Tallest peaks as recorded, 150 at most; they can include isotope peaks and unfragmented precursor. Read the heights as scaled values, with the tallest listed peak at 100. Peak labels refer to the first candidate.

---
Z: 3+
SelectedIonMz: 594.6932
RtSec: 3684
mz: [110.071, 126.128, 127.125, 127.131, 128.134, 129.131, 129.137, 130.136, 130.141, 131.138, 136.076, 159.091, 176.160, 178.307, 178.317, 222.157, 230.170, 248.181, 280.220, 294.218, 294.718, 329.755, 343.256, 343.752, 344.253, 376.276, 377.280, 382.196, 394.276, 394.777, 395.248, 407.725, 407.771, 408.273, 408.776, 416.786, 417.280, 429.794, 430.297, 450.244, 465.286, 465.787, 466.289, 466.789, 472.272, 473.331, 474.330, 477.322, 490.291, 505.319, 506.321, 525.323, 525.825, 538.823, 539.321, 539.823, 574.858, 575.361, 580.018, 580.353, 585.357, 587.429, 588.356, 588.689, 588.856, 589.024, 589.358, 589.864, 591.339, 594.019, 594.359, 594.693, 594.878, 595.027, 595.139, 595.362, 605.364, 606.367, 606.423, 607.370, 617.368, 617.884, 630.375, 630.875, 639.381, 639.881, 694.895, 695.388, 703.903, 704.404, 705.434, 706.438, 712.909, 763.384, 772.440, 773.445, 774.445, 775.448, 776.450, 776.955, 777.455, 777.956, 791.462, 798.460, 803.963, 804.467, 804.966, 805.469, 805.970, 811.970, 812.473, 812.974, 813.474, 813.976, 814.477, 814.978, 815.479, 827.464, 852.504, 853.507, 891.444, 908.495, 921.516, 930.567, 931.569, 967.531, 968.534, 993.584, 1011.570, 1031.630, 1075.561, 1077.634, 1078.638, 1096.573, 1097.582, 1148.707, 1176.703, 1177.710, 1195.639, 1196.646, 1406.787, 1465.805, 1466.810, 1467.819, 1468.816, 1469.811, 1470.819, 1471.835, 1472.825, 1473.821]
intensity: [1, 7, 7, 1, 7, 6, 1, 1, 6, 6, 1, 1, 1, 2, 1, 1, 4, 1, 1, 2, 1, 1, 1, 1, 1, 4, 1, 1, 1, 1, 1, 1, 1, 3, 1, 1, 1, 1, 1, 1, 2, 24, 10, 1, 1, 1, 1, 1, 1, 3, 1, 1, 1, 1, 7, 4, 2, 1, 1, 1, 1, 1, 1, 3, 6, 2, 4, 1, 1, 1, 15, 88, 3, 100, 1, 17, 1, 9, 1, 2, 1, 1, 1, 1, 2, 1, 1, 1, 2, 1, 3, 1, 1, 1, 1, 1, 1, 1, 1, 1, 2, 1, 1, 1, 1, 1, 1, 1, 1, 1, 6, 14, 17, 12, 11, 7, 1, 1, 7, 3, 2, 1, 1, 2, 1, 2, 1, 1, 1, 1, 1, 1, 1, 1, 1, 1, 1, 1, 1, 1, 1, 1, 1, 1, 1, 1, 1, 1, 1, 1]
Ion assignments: y1 +K[TMT6plex] = 376.276, y2 +E = 505.319, y3 +T = 606.367, y4 +V = 705.434, y5 +F = 852.504, y6 +D = 967.531, y7 +E = 1096.573, y8 +V = 1195.639, b1 +[TMT6plex]-K[TMT6plex] = 587.429, b1^2+ = 294.218, b2^2+ +V = 343.752, b3^2+ +E = 408.273, b4 +D = 930.567, b4^2+ = 465.787, b5 +F = 1077.634, b5^2+ = 539.321, b6 +V = 1176.703, b6^2+ = 588.856, b7^2+ +T = 639.381, b8 +E = 1406.787, b8^2+ = 703.903, y3-18 = 588.356, b7-18^2+ = 630.375, b8-18^2+ = 694.895, b8-17^2+ = 695.388, a6 = 1148.707, precursor-18^3+ = 588.689, precursor^3+ = 594.693, tag ion = 230.170, reporter = 126.128, reporter = 127.125, reporter = 127.131, reporter = 128.134, reporter = 129.131, reporter = 129.137, reporter = 130.136, reporter = 130.141, reporter = 131.138, b1^2+ isotope = 294.718, b2^2+ isotope = 344.253, y1 isotope = 377.280, b3^2+ isotope = 408.776, b4^2+ isotope = 466.289, b4^2+ 2nd isotope = 466.789, y2 isotope = 506.321, b5^2+ isotope = 539.823, precursor-18^3+ isotope = 589.024, precursor-18^3+ 2nd isotope = 589.358, precursor^3+ isotope = 595.027, precursor^3+ 2nd isotope = 595.362, y3 isotope = 607.370, b7-18^2+ isotope = 630.875, b7^2+ isotope = 639.881, b8^2+ isotope = 704.404, y4 isotope = 706.438, y5 isotope = 853.507, b4 isotope = 931.569, y6 isotope = 968.534, b5 isotope = 1078.638, y7 isotope = 1097.582, b6 isotope = 1177.710, y8 isotope = 1196.646
Likeliest peptide: [TMT6plex]-K[TMT6plex]VEDFVTEK[TMT6plex] (confident, 99%)
Mods: a TMT 6/10/11-plex tag on the N-terminus, a TMT 6/10/11-plex tag on K1 and a TMT 6/10/11-plex tag on K9 | Calculated mass: 1781.0543 Da | Precursor mass error: +1.9 ppm | Stretches of unproven order: none

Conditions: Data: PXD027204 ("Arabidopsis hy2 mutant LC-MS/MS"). The analysed material came from Arabidopsis thaliana. Sample details: strain: Col-4; material: seedlings; genotype: wild type; medium: half-strength Murashige and Skoog, 1% sucrose, agar; fraction: 5. The protease used was trypsin. Spectra from Orbitrap Fusion Lumos, fragmentation method HCD.